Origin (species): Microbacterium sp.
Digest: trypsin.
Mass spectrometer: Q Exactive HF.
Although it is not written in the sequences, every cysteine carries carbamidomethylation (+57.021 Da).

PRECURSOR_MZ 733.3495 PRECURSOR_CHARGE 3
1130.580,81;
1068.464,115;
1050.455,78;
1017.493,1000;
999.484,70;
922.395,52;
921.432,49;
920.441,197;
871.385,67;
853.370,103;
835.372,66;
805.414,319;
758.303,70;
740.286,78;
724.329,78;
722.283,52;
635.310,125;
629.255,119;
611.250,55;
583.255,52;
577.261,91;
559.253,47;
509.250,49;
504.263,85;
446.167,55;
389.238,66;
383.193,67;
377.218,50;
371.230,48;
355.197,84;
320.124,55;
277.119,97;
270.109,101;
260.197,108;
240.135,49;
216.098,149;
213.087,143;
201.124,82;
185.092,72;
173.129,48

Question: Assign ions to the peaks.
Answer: a2 at 173.129 | int(PD-CO) at 185.092 | b2 at 201.124 | int(PD) at 213.087 | int(SQ) at 216.098 | b3-H2O at 240.135 | y2 at 260.197 | int(PDG) at 270.109 | int(FE) at 277.119 | int(FGD) at 320.124 | y3-H2O at 371.230 | int(LPDG) at 383.193 | y3 at 389.238 | y4 at 504.263 | y9^2 at 509.250 | b6-H2O at 559.253 | b6 at 577.261 | y5 at 635.310 | b7 at 724.329 | y7 at 805.414 | b8 at 853.370 | y8 at 920.441 | b9-H2O at 922.395 | y9-H2O at 999.484 | y9 at 1017.493 | b10-H2O at 1050.455 | b10 at 1068.464 | y10 at 1130.580

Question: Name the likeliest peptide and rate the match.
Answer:
1) LSGFGDFESQLPDGLMDELK	0.99

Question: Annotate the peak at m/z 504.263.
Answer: The peak at m/z 504.263 is y4: the last 4 residues (DELK), charge 1+.

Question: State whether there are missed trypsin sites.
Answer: There are none.

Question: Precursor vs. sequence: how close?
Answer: The m/z calculates to 733.3489, so the error is +0.8 ppm.

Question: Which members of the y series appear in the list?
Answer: y2, y3, y4, y5, y7, y8, y9 and y10.